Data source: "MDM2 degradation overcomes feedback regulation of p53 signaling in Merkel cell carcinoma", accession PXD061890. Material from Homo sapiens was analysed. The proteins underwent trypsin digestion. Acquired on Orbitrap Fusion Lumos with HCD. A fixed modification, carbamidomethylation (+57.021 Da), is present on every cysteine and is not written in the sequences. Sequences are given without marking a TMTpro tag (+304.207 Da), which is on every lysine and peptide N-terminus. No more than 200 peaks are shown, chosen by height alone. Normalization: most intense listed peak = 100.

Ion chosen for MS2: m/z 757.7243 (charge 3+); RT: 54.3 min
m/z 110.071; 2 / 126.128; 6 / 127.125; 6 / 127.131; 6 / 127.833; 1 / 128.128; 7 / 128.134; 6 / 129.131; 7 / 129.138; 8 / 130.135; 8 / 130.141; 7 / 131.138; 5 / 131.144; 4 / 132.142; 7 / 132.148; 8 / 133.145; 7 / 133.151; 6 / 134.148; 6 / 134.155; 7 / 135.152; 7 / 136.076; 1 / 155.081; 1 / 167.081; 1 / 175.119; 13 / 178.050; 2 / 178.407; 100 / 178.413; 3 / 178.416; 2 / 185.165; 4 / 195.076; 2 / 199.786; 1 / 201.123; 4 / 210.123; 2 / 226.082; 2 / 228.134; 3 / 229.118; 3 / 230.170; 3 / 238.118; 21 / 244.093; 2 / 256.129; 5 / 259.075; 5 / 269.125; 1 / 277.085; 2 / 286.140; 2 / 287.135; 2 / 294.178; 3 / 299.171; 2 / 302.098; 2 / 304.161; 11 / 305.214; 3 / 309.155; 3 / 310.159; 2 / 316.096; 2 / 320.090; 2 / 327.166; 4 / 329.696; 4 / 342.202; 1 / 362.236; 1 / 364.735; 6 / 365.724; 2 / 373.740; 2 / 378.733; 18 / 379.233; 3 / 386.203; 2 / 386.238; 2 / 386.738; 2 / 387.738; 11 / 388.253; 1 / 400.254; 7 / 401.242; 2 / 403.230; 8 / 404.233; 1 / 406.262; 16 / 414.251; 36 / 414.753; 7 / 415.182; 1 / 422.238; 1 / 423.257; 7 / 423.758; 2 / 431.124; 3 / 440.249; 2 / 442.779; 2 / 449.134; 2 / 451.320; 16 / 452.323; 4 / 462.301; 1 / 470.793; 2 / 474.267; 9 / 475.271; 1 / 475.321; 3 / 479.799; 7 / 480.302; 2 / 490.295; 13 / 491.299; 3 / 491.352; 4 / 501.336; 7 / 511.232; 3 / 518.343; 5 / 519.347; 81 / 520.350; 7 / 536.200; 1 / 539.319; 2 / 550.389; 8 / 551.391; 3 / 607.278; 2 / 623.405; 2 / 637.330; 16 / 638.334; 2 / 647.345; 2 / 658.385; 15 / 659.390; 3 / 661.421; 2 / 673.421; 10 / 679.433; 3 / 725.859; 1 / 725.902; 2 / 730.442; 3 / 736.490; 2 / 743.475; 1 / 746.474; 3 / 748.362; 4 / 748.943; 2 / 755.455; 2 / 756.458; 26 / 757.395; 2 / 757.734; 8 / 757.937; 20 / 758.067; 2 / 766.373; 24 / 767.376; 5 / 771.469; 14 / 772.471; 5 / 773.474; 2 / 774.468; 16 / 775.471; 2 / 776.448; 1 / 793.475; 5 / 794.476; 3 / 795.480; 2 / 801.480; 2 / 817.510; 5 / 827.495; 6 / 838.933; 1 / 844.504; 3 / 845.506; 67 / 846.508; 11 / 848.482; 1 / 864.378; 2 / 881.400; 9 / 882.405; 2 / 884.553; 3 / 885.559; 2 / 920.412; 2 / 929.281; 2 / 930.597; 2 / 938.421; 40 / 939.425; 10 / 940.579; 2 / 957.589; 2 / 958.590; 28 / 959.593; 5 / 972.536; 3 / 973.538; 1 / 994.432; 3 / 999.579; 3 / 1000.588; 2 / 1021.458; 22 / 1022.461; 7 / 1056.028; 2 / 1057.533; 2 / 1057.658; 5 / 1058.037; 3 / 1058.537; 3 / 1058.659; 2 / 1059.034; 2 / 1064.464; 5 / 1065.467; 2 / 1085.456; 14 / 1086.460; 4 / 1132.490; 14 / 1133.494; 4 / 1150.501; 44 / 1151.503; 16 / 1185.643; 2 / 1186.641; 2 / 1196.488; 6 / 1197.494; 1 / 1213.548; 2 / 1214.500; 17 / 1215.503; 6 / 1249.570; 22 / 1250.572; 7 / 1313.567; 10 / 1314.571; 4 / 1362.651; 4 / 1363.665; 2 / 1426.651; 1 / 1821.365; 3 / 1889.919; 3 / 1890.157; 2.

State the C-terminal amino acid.
That is arginine (R).

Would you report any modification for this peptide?
Affirmative: oxidation on M10.

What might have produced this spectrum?
TIPGTALVEM(+15.99)GDEYAVER (prob. 0.99)

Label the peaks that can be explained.
175.119 y1, 304.161 y2, 403.230 y3, 474.267 y4, 637.330 y5, 766.373 y6, 881.400 y7, 938.421 y8, 1085.456 y9, 1214.500 y10, 1313.567 y11, 1426.651 y12, 406.262 b1, 519.347 b2, 673.421 b4, 774.468 b5, 845.506 b6, 958.590 b7, 1057.658 b8, 287.135 y2-NH3, 386.203 y3-NH3, 748.362 y6-H2O, 864.378 y7-NH3, 920.412 y8-H2O, 1021.458 y9-CH4SO, 1150.501 y10-CH4SO, 1196.488 y10-H2O, 1249.570 y11-CH4SO, 1362.651 y12-CH4SO, 501.336 b2-H2O, 827.495 b6-H2O, 940.579 b7-H2O, 491.352 a2, 746.474 a5, 817.510 a6, 930.597 a7, 155.081 internal PG, 201.123 internal VE-CO, 229.118 internal VE, 238.118 internal PGT-H2O, 256.129 internal PGT, 259.075 internal EM(+15.99)-H2O, 277.085 internal EM(+15.99), 302.098 internal GDE, 320.090 internal M(+15.99)GD, 327.166 internal PGTA, 342.202 internal LVE, 440.249 internal PGTAL, 449.134 internal EM(+15.99)GD, 539.319 internal PGTALV, 136.076 immonium Y, 305.214 whole tag, 126.128 reporter ion, 127.125 reporter ion, 127.131 reporter ion, 128.128 reporter ion, 128.134 reporter ion, 129.131 reporter ion, 129.138 reporter ion, 130.135 reporter ion, 130.141 reporter ion, 131.138 reporter ion, 131.144 reporter ion, 132.142 reporter ion, 132.148 reporter ion, 133.145 reporter ion, 133.151 reporter ion, 134.148 reporter ion, 134.155 reporter ion, 135.152 reporter ion, 404.233 y3 13C, 475.271 y4 13C, 520.350 b2 13C, 638.334 y5 13C, 767.376 y6 13C, 775.471 b5 13C, 846.508 b6 13C, 882.405 y7 13C, 939.425 y8 13C, 959.593 b7 13C, 1022.461 y9-CH4SO 13C, 1058.659 b8 13C, 1086.460 y9 13C, 1151.503 y10-CH4SO 13C, 1197.494 y10-H2O 13C, 1215.503 y10 13C, 1250.572 y11-CH4SO 13C, 1314.571 y11 13C, 1363.665 y12-CH4SO 13C

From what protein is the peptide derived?
Heterogeneous nuclear ribonucleoprotein L-like (HNRNPLL, Q8WVV9), residues 370 to 387.

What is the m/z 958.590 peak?
The identity of the m/z 958.590 peak is b7: the first 7 residues (TIPGTAL), charge 1+.

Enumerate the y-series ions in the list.
y1, y2, y3, y4, y5, y6, y7, y8, y9, y10, y11 and y12.

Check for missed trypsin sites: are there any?
Count: 0.